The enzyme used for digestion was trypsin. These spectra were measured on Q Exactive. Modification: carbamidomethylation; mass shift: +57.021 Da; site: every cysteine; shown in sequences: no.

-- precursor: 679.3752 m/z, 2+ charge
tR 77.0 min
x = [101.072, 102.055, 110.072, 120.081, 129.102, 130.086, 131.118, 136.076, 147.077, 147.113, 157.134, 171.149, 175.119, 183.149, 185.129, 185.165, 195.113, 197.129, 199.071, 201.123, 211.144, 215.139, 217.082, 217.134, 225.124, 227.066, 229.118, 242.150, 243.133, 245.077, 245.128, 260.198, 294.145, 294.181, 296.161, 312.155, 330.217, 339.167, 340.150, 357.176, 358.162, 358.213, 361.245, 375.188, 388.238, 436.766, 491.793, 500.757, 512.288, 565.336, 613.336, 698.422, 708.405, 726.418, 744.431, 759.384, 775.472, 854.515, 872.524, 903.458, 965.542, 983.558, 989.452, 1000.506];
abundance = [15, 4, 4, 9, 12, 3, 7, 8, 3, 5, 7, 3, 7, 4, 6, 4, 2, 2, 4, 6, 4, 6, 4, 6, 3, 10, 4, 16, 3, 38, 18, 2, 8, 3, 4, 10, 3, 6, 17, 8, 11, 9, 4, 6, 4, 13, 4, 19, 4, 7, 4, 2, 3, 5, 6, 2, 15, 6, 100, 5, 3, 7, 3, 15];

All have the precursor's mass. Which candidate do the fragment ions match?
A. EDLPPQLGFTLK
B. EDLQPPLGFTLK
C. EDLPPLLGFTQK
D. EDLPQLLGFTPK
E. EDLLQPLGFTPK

B, EDLQPPLGFTLK. Matching the b and y ions to the spectrum gives 6 for A, 10 for B, 3 for C, 5 for D and 3 for E.

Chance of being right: 0.99
Fragment ions:
147.113,y1+
260.198,y2+
361.245,y3+
565.336,y5+
775.472,y7+
388.238,y7++
872.524,y8+
436.766,y8++
245.077,b2+
358.162,b3+
129.102,y1-H2O+
130.086,y1-NH3+
854.515,y8-H2O+
983.558,y9-NH3+
491.793,y9-H2O++
227.066,b2-H2O+
340.150,b3-H2O+
102.055,a1+
217.082,a2+
183.149,internal PL-CO
195.113,internal PP
197.129,internal TL-H2O
201.123,internal DL-CO
211.144,internal PL
215.139,internal TL
229.118,internal DL
242.150,internal LQ
357.176,internal DLQ
512.288,internal PPLGF
613.336,internal PPLGFT
101.072,imm(Q)
120.081,imm(F)